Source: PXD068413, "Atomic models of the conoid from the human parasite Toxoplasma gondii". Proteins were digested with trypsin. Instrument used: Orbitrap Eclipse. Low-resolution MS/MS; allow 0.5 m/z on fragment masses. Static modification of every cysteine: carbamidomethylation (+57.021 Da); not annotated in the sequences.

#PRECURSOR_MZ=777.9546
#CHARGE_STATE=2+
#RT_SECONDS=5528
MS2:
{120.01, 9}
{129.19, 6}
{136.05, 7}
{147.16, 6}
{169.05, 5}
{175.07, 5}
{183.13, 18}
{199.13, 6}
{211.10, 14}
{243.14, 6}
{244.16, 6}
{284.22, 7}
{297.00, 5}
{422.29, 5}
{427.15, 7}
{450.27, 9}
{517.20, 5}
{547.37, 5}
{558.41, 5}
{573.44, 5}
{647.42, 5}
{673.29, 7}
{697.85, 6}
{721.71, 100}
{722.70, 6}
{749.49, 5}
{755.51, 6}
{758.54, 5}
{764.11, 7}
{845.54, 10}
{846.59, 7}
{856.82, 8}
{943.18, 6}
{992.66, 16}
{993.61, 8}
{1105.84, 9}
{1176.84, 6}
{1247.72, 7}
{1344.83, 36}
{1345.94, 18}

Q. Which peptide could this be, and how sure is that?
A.
  IPPAALFSSIAALQR 0.99

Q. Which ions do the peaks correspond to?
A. 175.07 [y1 +R]; 558.41 [y5]; 758.54 [y7 +SI]; 845.54 [y8 +S]; 992.66 [y9 +F]; 1105.84 [y10 +L]; 1176.84 [y11 +A]; 1247.72 [y12 +A]; 1344.83 [y13 +P]; 721.71 [y14 2+ +P]; 211.10 [b2 +IP]; 450.27 [b5 +PAA]; 183.13 [a2]; 422.29 [a5]; 120.01 [imm F]; 993.61 [y9 iso1]; 1345.94 [y13 iso1]

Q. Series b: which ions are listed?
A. b2 and b5.

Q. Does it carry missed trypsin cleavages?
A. Count: 0.

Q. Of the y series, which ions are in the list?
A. y1, y5, y7, y8, y9, y10, y11, y12, y13 and y14.

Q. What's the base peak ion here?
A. The peak at m/z 721.71 belongs to y14 2+, i.e. the last 14 residues (PPAALFSSIAALQR), charge 2+.